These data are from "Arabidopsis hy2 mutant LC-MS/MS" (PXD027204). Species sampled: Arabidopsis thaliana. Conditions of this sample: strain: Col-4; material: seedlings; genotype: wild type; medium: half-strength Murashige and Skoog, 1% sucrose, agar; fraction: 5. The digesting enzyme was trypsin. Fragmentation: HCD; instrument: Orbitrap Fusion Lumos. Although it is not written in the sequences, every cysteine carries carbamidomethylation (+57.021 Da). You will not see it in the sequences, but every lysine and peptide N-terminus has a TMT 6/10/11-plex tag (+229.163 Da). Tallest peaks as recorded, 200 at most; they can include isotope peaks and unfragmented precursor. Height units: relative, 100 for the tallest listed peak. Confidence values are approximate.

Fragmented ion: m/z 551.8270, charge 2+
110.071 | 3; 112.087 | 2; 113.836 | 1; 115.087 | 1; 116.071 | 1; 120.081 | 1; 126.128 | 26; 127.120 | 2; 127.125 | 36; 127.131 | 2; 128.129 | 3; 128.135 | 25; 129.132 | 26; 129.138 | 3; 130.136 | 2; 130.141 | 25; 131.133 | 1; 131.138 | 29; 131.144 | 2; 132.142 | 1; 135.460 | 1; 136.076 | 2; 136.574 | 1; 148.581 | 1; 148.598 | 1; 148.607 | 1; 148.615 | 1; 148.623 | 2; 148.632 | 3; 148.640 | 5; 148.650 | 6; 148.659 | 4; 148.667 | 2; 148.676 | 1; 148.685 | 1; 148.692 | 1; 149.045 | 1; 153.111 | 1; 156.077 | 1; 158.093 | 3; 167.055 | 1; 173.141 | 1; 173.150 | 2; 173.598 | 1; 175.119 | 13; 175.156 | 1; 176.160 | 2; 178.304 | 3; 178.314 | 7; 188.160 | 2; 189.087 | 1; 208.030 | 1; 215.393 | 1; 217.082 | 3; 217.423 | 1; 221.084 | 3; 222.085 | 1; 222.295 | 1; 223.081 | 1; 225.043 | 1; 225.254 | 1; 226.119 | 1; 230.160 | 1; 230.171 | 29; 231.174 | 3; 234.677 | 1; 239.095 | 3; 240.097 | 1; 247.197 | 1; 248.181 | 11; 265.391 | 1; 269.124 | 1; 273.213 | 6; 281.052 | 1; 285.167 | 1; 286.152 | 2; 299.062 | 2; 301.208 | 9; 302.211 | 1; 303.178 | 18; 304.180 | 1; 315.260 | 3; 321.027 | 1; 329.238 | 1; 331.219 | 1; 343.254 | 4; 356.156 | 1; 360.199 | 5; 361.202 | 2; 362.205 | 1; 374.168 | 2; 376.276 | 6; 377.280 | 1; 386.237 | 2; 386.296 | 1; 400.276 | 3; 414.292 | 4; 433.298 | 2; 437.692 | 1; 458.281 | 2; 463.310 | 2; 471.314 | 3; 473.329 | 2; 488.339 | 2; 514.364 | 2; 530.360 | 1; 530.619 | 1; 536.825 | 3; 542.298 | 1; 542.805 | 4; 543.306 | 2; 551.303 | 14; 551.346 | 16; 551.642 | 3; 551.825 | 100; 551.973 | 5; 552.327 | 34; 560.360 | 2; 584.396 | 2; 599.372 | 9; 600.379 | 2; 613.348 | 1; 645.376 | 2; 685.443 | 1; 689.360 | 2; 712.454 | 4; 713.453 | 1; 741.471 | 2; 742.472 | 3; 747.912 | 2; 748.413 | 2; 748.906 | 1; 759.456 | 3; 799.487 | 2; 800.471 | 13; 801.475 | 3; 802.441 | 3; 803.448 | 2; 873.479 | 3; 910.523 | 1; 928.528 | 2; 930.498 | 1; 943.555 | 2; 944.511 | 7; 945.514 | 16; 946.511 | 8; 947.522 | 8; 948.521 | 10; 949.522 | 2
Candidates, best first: {"AIGLTDQR": "probable, 90%", "ALGQISER": "outside chance, 5%"}
PTMs: only the fixed ones
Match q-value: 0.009
Stretches of unproven order: none
What each peak is, taking the likeliest candidate: 112.087: immonium R-NH3; 126.128: reporter; 127.120: reporter; 127.125: reporter; 127.131: reporter; 128.129: reporter; 128.135: reporter; 129.132: reporter; 129.138: reporter; 130.136: reporter; 130.141: reporter; 131.133: reporter; 131.138: reporter; 131.144: reporter; 132.142: reporter iso1; 158.093: y1-NH3; 175.119: y1; 230.171: intact tag; 231.174: intact tag iso1; 273.213: a1; 285.167: y2-H2O; 286.152: y2-NH3; 301.208: b1; 302.211: b1 iso1; 303.178: y2; 304.180: y2 iso1; 386.296: a2; 414.292: b2; 471.314: b3; 551.825: parent^2; 552.327: parent^2 iso1; 584.396: b4; 685.443: b5; 689.360: y6; 800.471: b6; 801.475: b6 iso1; 802.441: y7; 803.448: y7 iso1; 910.523: b7-H2O; 928.528: b7